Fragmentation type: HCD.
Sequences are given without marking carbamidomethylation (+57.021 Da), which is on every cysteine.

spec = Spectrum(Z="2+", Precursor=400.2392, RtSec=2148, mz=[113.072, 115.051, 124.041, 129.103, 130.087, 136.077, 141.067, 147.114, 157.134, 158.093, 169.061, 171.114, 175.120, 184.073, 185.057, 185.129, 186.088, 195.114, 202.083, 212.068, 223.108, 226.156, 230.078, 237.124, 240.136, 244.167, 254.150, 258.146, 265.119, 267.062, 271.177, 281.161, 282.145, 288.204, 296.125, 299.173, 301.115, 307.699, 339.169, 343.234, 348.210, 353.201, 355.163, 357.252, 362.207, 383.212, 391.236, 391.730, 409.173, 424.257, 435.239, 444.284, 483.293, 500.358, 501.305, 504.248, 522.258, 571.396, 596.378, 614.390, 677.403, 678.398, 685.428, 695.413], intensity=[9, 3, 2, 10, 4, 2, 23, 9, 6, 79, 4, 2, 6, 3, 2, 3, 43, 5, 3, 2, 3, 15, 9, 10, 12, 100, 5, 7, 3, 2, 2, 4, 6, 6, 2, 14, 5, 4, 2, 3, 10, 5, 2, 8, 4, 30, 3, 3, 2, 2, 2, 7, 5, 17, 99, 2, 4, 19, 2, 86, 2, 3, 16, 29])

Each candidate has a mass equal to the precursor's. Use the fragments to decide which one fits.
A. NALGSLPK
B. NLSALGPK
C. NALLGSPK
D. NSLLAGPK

Option A, NALGSLPK. Matching b and y ions: 10 for A, 3 for B, 8 for C and 4 for D.

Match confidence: 99%
Peaks accounted for: {"244.167": "y2", "501.305": "y5", "614.390": "y6", "158.093": "a2", "186.088": "b2", "685.428": "y7", "226.156": "y2-H2O", "299.173": "b3", "240.136": "internal LGS-H2O", "129.103": "y1-H2O", "147.114": "y1", "357.252": "y3", "258.146": "internal LGS", "444.284": "y4", "282.145": "b3-NH3", "157.134": "internal AL-CO", "483.293": "y5-H2O", "307.699": "y6++", "169.061": "b2-NH3", "130.087": "y1-NH3", "281.161": "b3-H2O", "391.730": "precursor-NH3++", "391.236": "precursor-H2O++", "185.129": "internal AL", "171.114": "internal LG", "596.378": "y6-H2O", "339.169": "b4-NH3", "271.177": "a3"}